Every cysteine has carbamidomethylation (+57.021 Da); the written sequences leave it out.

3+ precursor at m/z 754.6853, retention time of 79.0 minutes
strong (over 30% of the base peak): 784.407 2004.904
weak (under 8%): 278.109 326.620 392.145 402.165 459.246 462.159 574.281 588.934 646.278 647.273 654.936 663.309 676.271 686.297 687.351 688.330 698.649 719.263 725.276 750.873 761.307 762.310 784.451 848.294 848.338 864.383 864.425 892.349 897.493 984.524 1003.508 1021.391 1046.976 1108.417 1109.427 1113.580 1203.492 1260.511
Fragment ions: 784.407 is y6, 2004.904 is y17, 687.351 is y5, 984.524 is y8, 897.493 is y7, 1260.511 is b12-18, 459.246 is y3, 574.281 is y4, 688.330 is b7, 646.278 is int(PFGENT), 1113.580 is y9
Proposed peptide: GLSPFGENTDMESIPLDFHR (0.90)
Elemental formula: C99H148N26O33S
Monoisotopic mass: 2261.0423 Da
Explained intensity: 69%
Measured neutral mass: 2261.034 Da
Residues whose order the peaks leave open: G1-S3, P4-E7, N8-M11, F18-R20

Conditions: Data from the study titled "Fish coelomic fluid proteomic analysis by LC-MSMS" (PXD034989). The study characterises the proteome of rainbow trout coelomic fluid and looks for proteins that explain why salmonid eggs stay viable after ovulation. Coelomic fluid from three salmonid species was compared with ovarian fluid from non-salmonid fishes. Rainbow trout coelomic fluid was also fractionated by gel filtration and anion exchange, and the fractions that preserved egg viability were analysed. For digestion, trypsin was used. Source instrument: timsTOF Pro.